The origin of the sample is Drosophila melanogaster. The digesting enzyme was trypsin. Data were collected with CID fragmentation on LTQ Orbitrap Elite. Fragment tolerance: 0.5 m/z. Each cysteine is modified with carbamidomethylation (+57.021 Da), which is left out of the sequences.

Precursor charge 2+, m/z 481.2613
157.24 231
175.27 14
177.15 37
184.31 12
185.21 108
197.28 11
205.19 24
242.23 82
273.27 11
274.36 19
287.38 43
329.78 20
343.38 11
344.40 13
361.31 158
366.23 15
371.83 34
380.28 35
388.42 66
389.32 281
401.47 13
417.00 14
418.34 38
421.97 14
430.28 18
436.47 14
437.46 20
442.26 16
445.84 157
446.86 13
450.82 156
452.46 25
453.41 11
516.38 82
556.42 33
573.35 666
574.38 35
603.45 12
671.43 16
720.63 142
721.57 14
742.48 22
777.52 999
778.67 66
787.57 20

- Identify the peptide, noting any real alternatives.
  AIGFGQNVR - confident

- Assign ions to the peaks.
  {"y3": 388.42, "y4": 516.38, "y5": 573.35, "y5²⁺": 287.38, "y6": 720.63, "y7": 777.52, "y8²⁺": 445.84, "b2": 185.21, "b3": 242.23, "b4": 389.32, "b6": 574.38, "a2": 157.24, "a5": 418.34, "y6+i": 721.57, "y7+i": 778.67}

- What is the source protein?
  Protein timeless (tim, P49021), residues 55 to 63 (not unique: other genes encoding it, 1).

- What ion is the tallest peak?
  Assignment for m/z 777.52: y7, i.e. the last 7 residues (GFGQNVR), charge 1+.

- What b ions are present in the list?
  b2, b3, b4 and b6.

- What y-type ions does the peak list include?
  y3, y4, y5, y6, y7 and y8.